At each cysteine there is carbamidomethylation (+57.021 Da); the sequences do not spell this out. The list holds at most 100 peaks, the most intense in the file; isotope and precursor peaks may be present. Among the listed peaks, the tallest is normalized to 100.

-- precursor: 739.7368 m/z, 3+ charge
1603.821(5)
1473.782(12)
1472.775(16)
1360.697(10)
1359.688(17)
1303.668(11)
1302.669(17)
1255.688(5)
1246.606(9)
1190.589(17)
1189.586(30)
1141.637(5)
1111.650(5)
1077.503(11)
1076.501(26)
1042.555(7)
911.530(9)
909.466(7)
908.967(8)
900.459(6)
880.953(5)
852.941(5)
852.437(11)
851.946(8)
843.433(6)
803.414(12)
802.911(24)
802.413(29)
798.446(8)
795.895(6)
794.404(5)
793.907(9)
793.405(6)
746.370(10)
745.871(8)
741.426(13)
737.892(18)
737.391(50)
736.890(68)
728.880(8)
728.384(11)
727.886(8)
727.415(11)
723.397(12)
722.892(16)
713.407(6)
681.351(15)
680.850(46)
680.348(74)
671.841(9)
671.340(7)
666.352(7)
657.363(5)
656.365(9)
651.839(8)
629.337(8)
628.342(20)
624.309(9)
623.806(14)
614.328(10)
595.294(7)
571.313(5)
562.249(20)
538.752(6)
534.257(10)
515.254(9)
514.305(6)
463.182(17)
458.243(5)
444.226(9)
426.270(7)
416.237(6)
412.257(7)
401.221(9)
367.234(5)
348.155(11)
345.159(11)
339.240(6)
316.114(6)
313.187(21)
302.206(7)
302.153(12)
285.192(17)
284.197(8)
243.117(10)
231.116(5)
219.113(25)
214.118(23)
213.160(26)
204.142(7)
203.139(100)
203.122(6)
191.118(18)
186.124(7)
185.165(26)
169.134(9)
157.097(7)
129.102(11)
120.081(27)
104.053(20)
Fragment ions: 203.14: y2; 680.35: b14++; 736.89: b15++; 737.39: b15++ M+1; 680.85: b14++ M+1; 1189.59: b12; 802.41: b16++; 120.08: imm F; 213.16: int. VI; 185.17: int. VI-CO; 1076.50: b11; 219.11: b2; 802.91: b16++ M+1; 214.12: int. VGG; 313.19: int. VGGV; 104.05: imm M; 562.25: b5; 737.89: b15++ M+2; 191.12: a2; 1190.59: b12 M+1; 463.18: b4; 1359.69: b14; 1302.67: b13; 1472.78: b15; 681.35: b14++ M+2; 1473.78: b15 M+1; 803.41: b16++ M+2; 302.15: int. GLM; 1303.67: b13 M+1; 348.16: b3; 129.10: int. VG-CO; 1077.50: b11 M+1; 728.38: b15-NH3++; 345.16: int. MVGG; 534.26: a5; 1360.70: b14 M+1; 793.91: b16-H2O++ M+1; 671.84: b14-NH3++; 401.22: int. GLMV; 727.89: b15-H2O++; 651.84: b13++; 851.95: b17++; 728.88: b15-NH3++ M+1; 284.20: y3-H2O; 908.97: b19++; 595.29: b12++; 204.14: y2 M+1; 186.12: int. KG; 671.34: b14-H2O++; 302.21: y3; 909.47: b19++ M+1; 157.10: int. VG; 843.43: b17-NH3++; 793.41: b16-H2O++; 538.75: b11++; 203.12: int. MV-CO; 900.46: b19-NH3++; 316.11: int. AED; 794.40: b16-H2O++ M+2; 231.12: int. MV; 1603.82: b16
Candidates, best first:
1. FAEDVGSNKGAIIGLMVGGVVIA, probability 0.99
PTMs: none | Calculated monoisotopic mass: 2216.1875 Da | Mass error: +0.5 ppm | Intensity explained: 76% | Cleavages seen: 14 of 22 | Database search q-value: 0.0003 | From protein: Amyloid-beta precursor protein (APP, P05067) | Position in protein: 691-713 | Species: Homo sapiens | Precursor neutral mass: 2216.189 Da | Cleavage: one end was not made by the enzyme

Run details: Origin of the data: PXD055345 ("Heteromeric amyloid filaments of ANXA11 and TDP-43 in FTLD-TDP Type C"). Sample origin: Homo sapiens. Conditions of this sample: material: prefrontal cortex, sarkosyl-insoluble filament extract; clinical group: FTLD-TDP type C; extract: sarkosyl-insoluble, chymotrypsin digest; fraction: 3. Protease used: chymotrypsin. The mass spectrometer used was Q Exactive Plus, with HCD as the fragmentation method.